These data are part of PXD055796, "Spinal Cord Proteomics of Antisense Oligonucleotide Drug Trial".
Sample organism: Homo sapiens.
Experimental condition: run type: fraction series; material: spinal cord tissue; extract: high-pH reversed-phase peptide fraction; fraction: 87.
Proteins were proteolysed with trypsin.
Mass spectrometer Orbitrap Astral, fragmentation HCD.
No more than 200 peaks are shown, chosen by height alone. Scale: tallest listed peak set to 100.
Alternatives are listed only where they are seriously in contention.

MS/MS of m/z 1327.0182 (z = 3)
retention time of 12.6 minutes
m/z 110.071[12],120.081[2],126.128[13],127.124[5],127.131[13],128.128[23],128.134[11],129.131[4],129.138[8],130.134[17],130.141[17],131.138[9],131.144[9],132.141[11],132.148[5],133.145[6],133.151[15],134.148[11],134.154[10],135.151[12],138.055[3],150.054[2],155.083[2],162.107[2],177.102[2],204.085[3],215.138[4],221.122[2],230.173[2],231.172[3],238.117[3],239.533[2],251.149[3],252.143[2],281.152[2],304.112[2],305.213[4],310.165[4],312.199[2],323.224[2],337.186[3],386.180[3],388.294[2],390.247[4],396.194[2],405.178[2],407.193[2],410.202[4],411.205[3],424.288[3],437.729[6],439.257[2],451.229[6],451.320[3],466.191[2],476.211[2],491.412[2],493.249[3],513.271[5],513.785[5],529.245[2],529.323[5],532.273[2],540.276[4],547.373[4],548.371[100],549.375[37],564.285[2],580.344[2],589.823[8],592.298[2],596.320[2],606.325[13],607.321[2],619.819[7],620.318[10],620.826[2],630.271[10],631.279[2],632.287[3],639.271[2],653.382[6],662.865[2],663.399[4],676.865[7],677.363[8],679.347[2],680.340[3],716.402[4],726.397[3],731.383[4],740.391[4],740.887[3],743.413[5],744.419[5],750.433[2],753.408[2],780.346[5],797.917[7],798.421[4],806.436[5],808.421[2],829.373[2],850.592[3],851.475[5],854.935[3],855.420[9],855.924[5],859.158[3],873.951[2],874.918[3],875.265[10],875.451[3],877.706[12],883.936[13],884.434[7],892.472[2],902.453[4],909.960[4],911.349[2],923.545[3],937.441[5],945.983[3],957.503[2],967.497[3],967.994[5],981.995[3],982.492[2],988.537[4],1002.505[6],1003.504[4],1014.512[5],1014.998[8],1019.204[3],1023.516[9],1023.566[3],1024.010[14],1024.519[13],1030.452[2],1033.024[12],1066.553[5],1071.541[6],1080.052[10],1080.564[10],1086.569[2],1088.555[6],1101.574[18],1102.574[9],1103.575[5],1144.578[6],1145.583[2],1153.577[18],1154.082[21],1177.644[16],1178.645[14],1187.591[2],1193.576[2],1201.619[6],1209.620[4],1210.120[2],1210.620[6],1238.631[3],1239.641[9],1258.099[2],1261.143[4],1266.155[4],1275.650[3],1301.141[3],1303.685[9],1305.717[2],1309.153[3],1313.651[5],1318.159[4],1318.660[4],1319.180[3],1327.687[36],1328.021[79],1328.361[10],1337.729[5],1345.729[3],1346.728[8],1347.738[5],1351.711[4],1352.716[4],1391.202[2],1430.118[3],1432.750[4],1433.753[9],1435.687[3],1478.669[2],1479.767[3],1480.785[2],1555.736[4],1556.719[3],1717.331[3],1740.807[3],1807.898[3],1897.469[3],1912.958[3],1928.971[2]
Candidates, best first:
* (tmtpro)-FGAYMQVHIQNDGPVTIELESPAPGTATSDPK(tmtpro) (0.99)
PTMs: a TMTpro tag on the N-terminus and a TMTpro tag on K32; Molecular formula: C164[13C]14H278N40[15N]4O56S; Mass error: -0.1 ppm; Explained intensity: 47%; Protein: D-aminoacyl-tRNA deacylase 1 (DTD1, Q8TEA8); Order not fixed by the main ion series: F1-A3, M5-Q6, N11-D12, G13-I17, E18-L19, P22-A23, P24-G25, T26-A27
Fragment ions: Imm-H = 110.07; Imm-F = 120.08; reporter ion = 126.13; reporter ion = 127.12; reporter ion = 127.13; reporter ion = 128.13; reporter ion = 128.13; reporter ion = 129.13; reporter ion = 129.14; reporter ion = 130.13; reporter ion = 130.14; reporter ion = 131.14; reporter ion = 131.14; reporter ion = 132.14; reporter ion = 132.15; reporter ion = 133.15; reporter ion = 133.15; reporter ion = 134.15; reporter ion = 134.15; reporter ion = 135.15; internal-TSD = 304.11; cleaved tag = 305.21; a1 = 424.29; y1 = 451.32; internal-HIQN = 493.25; y8-NH3^2+ = 532.27; y2 = 548.37; y2 iso1 = 549.38; b3 = 580.34; b8^2+ = 619.82; b8^2+ iso1 = 620.32; b8^2+ iso2 = 620.83; y3 = 663.40; b10-H2O^2+ = 731.38; b10^2+ = 740.39; b10^2+ iso1 = 740.89; b4 = 743.41; y4 = 750.43; y5 = 851.48; b12^2+ = 854.94; b13-NH3^2+ = 874.92; y15^2+ = 902.45; b6 = 1002.51; b6 iso1 = 1003.50; b16-NH3^2+ = 1023.52; y7 = 1023.57; b16-NH3^2+ iso1 = 1024.01; b16-NH3^2+ iso2 = 1024.52; b17-NH3^2+ = 1080.05; b17^2+ = 1088.56; b7 = 1101.57; b7 iso1 = 1102.57; b7 iso2 = 1103.58; b18-NH3^2+ = 1144.58; y9 = 1177.64; y9 iso1 = 1178.65; b19^2+ = 1209.62; b19^2+ iso1 = 1210.12; b19^2+ iso2 = 1210.62; b8 = 1238.63; b21-NH3^2+ = 1309.15; y11 = 1345.73; b9 = 1351.71; b9 iso1 = 1352.72; y12 = 1432.75; b10 = 1479.77